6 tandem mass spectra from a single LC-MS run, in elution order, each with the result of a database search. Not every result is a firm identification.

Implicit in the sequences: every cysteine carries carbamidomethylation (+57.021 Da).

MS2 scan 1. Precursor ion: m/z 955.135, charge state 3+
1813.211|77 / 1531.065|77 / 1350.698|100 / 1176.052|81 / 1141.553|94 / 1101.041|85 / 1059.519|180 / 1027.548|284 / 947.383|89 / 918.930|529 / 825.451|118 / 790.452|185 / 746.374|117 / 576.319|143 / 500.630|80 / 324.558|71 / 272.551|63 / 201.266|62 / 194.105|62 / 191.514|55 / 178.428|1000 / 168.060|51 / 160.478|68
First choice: TTPPSVYPLAPGCGDTTGSS[Formyl]VTLGCLVK
Confidence: 10%
Next best: TTPPSVYPLAPGCGDTTGS[Formyl]SVTLGCLVK - 10%; TTPPSVYPLAPGCGDT[Formyl]TGSSVTLGCLVK - 5%; TTPPSVYPLAPGCGDTT[Formyl]GSSVTLGCLVK - 5%
Localization is not certain.
Fragment matches for the first candidate:
1813.211|77 ? / 1531.065|77 ? / 1350.698|100 y13 / 1176.052|81 ? / 1141.553|94 ? / 1101.041|85 ? / 1059.519|180 y21²⁺ / 1027.548|284 b10 / 947.383|89 ? / 918.930|529 y18²⁺ / 825.451|118 ? / 790.452|185 y7 / 746.374|117 b7 / 576.319|143 y5 / 500.630|80 ? / 324.558|71 ? / 272.551|63 ? / 201.266|62 ? / 194.105|62 ? / 191.514|55 ? / 178.428|1000 ? / 168.060|51 ? / 160.478|68 ?

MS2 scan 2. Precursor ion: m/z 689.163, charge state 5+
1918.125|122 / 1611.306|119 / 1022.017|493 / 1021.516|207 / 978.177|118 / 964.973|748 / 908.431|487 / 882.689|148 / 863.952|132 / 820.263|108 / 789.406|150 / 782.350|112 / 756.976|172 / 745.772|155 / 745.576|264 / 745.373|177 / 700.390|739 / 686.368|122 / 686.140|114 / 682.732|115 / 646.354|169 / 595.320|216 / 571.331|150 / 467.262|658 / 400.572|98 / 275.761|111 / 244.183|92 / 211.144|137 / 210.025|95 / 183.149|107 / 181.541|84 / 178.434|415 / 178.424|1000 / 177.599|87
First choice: FRVVSMDENFHPLNELIPLVYIQDPKGNR picked at isotope +1
Confidence: 60%
Fragment matches:
1918.125|122 ? / 1611.306|119 ? / 1022.017|493 b17²⁺+i / 1021.516|207 b17²⁺ / 978.177|118 ? / 964.973|748 b16²⁺ / 908.431|487 b15²⁺ / 882.689|148 ? / 863.952|132 ? / 820.263|108 ? / 789.406|150 ? / 782.350|112 ? / 756.976|172 ? / 745.772|155 ? / 745.576|264 ? / 745.373|177 ? / 700.390|739 y12²⁺ / 686.368|122 ? / 686.140|114 ? / 682.732|115 ? / 646.354|169 ? / 595.320|216 y10²⁺ / 571.331|150 y5 / 467.262|658 y12³⁺ / 400.572|98 ? / 275.761|111 ? / 244.183|92 ? / 211.144|137 internal PL / 210.025|95 ? / 183.149|107 internal PL-CO / 181.541|84 ? / 178.434|415 ? / 178.424|1000 ? / 177.599|87 ?

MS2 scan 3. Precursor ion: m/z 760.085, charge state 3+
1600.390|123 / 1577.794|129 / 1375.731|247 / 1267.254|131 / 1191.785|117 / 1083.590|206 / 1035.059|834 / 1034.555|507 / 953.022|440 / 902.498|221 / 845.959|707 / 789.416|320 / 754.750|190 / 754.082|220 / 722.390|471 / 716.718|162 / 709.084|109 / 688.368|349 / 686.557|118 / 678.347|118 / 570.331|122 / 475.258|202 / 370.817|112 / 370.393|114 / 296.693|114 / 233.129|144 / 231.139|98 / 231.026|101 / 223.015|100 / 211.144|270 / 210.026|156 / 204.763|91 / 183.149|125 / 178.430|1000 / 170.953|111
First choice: LPYTIITTPPLKDFSLW[Oxidation]EK
Confidence: 35%
Fragment matches:
1600.390|123 ? / 1577.794|129 ? / 1375.731|247 y11 / 1267.254|131 ? / 1191.785|117 ? / 1083.590|206 ? / 1035.059|834 y17²⁺+i / 1034.555|507 y17²⁺ / 953.022|440 y16²⁺ / 902.498|221 y15²⁺ / 845.959|707 y14²⁺ / 789.416|320 y13²⁺ / 754.750|190 ? / 754.082|220 prec-H2O³⁺ / 722.390|471 y18³⁺ / 716.718|162 ? / 709.084|109 ? / 688.368|349 y11²⁺ / 686.557|118 ? / 678.347|118 y5 / 570.331|122 b5-H2O / 475.258|202 b4 / 370.817|112 ? / 370.393|114 ? / 296.693|114 ? / 233.129|144 ? / 231.139|98 ? / 231.026|101 ? / 223.015|100 ? / 211.144|270 b2 / 210.026|156 ? / 204.763|91 ? / 183.149|125 a2 / 178.430|1000 ? / 170.953|111 ?

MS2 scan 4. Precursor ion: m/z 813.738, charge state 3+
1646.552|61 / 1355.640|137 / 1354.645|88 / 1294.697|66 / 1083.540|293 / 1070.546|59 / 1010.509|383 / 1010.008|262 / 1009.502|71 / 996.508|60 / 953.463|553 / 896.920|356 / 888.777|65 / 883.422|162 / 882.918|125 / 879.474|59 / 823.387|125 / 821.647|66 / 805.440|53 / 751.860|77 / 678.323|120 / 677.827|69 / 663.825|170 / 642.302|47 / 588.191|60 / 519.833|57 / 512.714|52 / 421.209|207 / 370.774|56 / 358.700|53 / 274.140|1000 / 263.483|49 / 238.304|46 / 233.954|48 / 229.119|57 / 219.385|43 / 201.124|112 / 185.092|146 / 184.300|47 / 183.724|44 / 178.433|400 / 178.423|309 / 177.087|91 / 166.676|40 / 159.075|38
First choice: KGHIYQGSEAD[Dehydrated]SVFSGFLIFPSA
Confidence: 10%
Next best: KGHIYQGS[Dehydrated]EADSVFSGFLIFPSA - 10%; KGHIYQGSEADS[Dehydrated]VFSGFLIFPSA - 10%; KGHIYQGSE[Dehydrated]ADSVFSGFLIFPSA - 5%
Localization is not certain.
Fragment matches for the first candidate:
1646.552|61 ? / 1355.640|137 b13+i / 1354.645|88 b13 / 1294.697|66 ? / 1083.540|293 b20²⁺ / 1070.546|59 ? / 1010.509|383 b19²⁺+i / 1010.008|262 b19²⁺ / 1009.502|71 ? / 996.508|60 ? / 953.463|553 b18²⁺ / 896.920|356 b17²⁺ / 888.777|65 ? / 883.422|162 ? / 882.918|125 ? / 879.474|59 ? / 823.387|125 b16²⁺ / 821.647|66 ? / 805.440|53 ? / 751.860|77 ? / 678.323|120 ? / 677.827|69 b13²⁺ / 663.825|170 ? / 642.302|47 ? / 588.191|60 ? / 519.833|57 ? / 512.714|52 ? / 421.209|207 y4 / 370.774|56 ? / 358.700|53 ? / 274.140|1000 y3 / 263.483|49 ? / 238.304|46 ? / 233.954|48 ? / 229.119|57 ? / 219.385|43 ? / 201.124|112 ? / 185.092|146 internal PS / 184.300|47 ? / 183.724|44 ? / 178.433|400 ? / 178.423|309 ? / 177.087|91 y2 / 166.676|40 ? / 159.075|38 y2-H2O

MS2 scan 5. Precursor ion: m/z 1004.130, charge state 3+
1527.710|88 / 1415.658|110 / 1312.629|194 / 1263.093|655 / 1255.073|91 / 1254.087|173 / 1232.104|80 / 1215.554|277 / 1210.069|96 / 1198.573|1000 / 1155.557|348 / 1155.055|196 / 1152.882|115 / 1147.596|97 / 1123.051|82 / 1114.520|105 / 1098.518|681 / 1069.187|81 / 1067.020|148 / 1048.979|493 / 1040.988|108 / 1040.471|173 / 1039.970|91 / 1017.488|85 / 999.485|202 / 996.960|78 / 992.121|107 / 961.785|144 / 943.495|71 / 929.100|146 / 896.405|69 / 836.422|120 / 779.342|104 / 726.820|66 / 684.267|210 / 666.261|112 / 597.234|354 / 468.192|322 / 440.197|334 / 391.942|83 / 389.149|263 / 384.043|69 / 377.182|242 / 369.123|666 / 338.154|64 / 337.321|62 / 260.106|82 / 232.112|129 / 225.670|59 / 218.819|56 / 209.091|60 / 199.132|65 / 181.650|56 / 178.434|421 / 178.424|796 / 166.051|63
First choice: EPCVESLVS[Formyl]QYFQTVTDYGKDLM[Oxidation]EK
Confidence: 30%
Next best: EPCVESLVSQYFQT[Formyl]VTDYGKDLM[Oxidation]EK - 5%
Localization is not certain.
Fragment matches for the first candidate:
1527.710|88 ? / 1415.658|110 ? / 1312.629|194 y22²⁺ / 1263.093|655 y21²⁺ / 1255.073|91 ? / 1254.087|173 y21-H2O²⁺ / 1232.104|80 ? / 1215.554|277 y10 / 1210.069|96 ? / 1198.573|1000 y20²⁺ / 1155.557|348 y19²⁺+i / 1155.055|196 y19²⁺ / 1152.882|115 ? / 1147.596|97 ? / 1123.051|82 y19-CH4SO²⁺ / 1114.520|105 y9 / 1098.518|681 y18²⁺ / 1069.187|81 ? / 1067.020|148 ? / 1048.979|493 y17²⁺ / 1040.988|108 ? / 1040.471|173 y17-NH3²⁺ / 1039.970|91 y17-H2O²⁺ / 1017.488|85 ? / 999.485|202 y8 / 996.960|78 ? / 992.121|107 ? / 961.785|144 ? / 943.495|71 ? / 929.100|146 ? / 896.405|69 ? / 836.422|120 y7 / 779.342|104 ? / 726.820|66 ? / 684.267|210 b6-H2O / 666.261|112 ? / 597.234|354 b5-H2O / 468.192|322 b4-H2O / 440.197|334 ? / 391.942|83 ? / 389.149|263 internal CVE / 384.043|69 ? / 377.182|242 internal FQT / 369.123|666 b3-H2O / 338.154|64 ? / 337.321|62 ? / 260.106|82 internal CV / 232.112|129 internal CV-CO / 225.670|59 ? / 218.819|56 ? / 209.091|60 b2-H2O / 199.132|65 ? / 181.650|56 ? / 178.434|421 ? / 178.424|796 ? / 166.051|63 ?

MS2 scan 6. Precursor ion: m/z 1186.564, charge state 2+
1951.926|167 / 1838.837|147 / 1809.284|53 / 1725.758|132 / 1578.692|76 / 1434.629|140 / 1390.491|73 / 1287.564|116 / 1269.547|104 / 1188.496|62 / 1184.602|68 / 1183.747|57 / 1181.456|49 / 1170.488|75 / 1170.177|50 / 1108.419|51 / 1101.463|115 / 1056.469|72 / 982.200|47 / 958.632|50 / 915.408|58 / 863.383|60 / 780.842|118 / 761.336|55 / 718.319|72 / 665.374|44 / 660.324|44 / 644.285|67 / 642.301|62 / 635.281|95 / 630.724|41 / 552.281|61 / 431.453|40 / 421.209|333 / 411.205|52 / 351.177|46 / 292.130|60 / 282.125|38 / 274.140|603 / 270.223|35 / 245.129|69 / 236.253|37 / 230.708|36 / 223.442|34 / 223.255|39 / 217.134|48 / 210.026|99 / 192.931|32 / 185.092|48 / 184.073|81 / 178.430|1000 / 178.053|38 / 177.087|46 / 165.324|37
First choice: [Carbamyl]-GHIYQGSEADSVFSGFLIFPSA
Confidence: 55%
Fragment matches:
1951.926|167 b18 / 1838.837|147 b17 / 1809.284|53 ? / 1725.758|132 b16 / 1578.692|76 b15 / 1434.629|140 b13 / 1390.491|73 ? / 1287.564|116 b12 / 1269.547|104 b12-H2O / 1188.496|62 b11 / 1184.602|68 ? / 1183.747|57 ? / 1181.456|49 ? / 1170.488|75 b11-H2O / 1170.177|50 ? / 1108.419|51 ? / 1101.463|115 b10 / 1056.469|72 ? / 982.200|47 ? / 958.632|50 ? / 915.408|58 ? / 863.383|60 b16²⁺ / 780.842|118 b15-H2O²⁺ / 761.336|55 b14²⁺ / 718.319|72 ? / 665.374|44 ? / 660.324|44 ? / 644.285|67 b12²⁺ / 642.301|62 b5 / 635.281|95 b12-H2O²⁺ / 630.724|41 ? / 552.281|61 ? / 431.453|40 ? / 421.209|333 y4 / 411.205|52 ? / 351.177|46 b3 / 292.130|60 internal YQ / 282.125|38 ? / 274.140|603 y3 / 270.223|35 ? / 245.129|69 internal FP / 236.253|37 ? / 230.708|36 ? / 223.442|34 ? / 223.255|39 ? / 217.134|48 internal FP-CO / 210.026|99 ? / 192.931|32 ? / 185.092|48 internal PS / 184.073|81 ? / 178.430|1000 ? / 178.053|38 ? / 177.087|46 y2 / 165.324|37 ?

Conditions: organism=Homo sapiens. Immunoprecipitated proteins in 2 M urea, reduced with DTT, alkylated with iodoacetamide, digested with LysC then trypsin, C18 desalted. Label-free nanoLC 80 min gradient on Orbitrap Fusion Lumos. Sample details: material: synovial fluid, immunoprecipitated; clinical group: rheumatoid arthritis. Cleaved with trypsin. Which instrument and fragmentation? Orbitrap Fusion Lumos and HCD.